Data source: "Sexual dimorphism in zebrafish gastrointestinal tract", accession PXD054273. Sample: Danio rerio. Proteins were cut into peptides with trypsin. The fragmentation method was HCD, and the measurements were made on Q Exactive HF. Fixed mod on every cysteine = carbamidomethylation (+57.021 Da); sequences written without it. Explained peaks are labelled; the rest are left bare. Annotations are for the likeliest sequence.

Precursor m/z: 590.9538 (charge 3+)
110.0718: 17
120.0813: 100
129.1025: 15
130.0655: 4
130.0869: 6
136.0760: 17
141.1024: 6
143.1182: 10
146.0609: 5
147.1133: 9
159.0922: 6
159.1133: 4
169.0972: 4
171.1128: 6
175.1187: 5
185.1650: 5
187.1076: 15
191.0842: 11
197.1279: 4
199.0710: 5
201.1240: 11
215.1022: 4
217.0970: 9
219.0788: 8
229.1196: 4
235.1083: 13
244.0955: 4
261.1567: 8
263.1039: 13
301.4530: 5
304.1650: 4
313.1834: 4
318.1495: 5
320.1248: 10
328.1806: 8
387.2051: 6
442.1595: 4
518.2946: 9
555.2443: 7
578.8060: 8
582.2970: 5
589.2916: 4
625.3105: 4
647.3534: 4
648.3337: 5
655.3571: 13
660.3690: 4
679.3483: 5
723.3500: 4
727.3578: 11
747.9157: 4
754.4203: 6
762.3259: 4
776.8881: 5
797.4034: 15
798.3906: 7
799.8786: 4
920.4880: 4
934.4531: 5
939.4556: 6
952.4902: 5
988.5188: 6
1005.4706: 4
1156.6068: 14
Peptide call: unassigned